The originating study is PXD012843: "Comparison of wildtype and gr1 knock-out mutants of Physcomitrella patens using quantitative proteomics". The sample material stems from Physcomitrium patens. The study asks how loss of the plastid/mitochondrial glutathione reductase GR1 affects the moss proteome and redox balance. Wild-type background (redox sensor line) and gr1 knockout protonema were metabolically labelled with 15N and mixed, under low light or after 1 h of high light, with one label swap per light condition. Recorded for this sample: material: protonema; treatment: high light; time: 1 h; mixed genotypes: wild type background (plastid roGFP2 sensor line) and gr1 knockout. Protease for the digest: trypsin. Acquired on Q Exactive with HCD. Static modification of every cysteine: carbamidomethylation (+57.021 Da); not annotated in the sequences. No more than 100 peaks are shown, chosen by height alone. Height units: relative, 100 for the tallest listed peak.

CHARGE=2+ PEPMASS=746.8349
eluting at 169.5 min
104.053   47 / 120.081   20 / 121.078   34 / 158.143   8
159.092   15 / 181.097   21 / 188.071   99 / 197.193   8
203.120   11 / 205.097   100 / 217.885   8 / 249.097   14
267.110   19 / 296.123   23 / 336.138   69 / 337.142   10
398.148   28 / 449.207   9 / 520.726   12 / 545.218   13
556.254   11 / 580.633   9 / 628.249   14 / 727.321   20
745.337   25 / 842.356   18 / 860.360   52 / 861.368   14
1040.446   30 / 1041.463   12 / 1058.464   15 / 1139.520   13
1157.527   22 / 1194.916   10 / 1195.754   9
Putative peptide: EHMFTVDPTVMW
How sure: high, 99%
Mods: none | Molecular formula: C68H97N15O19S2 | Theoretical neutral mass: 1491.6527 Da | Intensity explained: 65% | Backbone bonds with an ion: 7 of 11 | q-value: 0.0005 | Protein: Plastocyanin-like domain-containing protein (LOC112273318, A0A2K1IW34) | Protein's organism: Physcomitrium patens | Termini: one end was not made by the enzyme | Stretches of unproven order: E1-H2, T5-D7, P8-T9
Identified fragments:
* 205.097 = y(1)
* 336.138 = y(2)
* 267.110 = b(2)
* 398.148 = b(3)
* 545.218 = b(4)
* 860.360 = b(7)
* 1058.464 = b(9)
* 1157.527 = b(10)
* 249.097 = b(2)-H2O
* 628.249 = b(5)-H2O
* 727.321 = b(6)-H2O
* 842.356 = b(7)-H2O
* 1040.446 = b(9)-H2O
* 520.726 = b(9)-H2O 2+
* 1139.520 = b(10)-H2O
* 104.053 = imm(M)
* 120.081 = imm(F)
* 159.092 = imm(W)
* 337.142 = y(2) iso1
* 861.368 = b(7) iso1